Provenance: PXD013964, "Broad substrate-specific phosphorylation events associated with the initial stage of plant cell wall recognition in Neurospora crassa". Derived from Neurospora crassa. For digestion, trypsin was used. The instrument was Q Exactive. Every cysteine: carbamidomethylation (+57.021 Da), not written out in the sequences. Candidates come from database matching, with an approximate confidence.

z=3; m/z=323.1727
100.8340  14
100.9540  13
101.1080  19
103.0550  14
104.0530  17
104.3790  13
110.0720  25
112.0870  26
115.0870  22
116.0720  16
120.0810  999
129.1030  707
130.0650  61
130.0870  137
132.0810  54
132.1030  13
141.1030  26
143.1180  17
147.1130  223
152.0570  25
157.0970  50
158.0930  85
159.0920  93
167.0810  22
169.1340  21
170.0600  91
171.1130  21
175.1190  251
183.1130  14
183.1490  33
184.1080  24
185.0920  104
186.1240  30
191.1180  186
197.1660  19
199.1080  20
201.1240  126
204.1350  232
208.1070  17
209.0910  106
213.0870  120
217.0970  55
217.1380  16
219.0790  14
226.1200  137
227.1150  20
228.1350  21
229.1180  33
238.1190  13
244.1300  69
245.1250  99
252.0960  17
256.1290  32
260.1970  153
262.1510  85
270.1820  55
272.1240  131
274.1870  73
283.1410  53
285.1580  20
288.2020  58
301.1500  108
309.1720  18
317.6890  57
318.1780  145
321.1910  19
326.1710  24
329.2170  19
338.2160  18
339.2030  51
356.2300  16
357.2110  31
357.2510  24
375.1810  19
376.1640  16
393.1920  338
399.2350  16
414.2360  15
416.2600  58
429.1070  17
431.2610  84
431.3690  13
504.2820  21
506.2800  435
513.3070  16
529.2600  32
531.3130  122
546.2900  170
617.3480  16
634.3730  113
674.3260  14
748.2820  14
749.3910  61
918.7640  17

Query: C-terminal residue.
R (arginine).

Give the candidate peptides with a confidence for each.
AFDKLMSR, 0.99

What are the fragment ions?
  120.08 imm(F)
  506.28 y4
  393.19 y3
  175.12 y1
  191.12 a2
  634.37 y5
  245.13 y2-17
  262.15 y2
  158.09 y1-17
  749.39 y6
  317.69 y5(2+)
  357.21 int DKL
  112.09 imm(R-17)
  504.28 int FDKL
  375.18 y3-18
  101.11 imm(K)
  309.17 y5-17(2+)
  104.05 imm(M)
  376.16 y3-17
  617.35 y5-17

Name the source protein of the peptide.
Cofilin (NCU01587, V5IPJ8), residues 15 to 22.

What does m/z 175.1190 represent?
You are looking at y1 at m/z 175.1190, which corresponds to the last residue (R), charge 1+.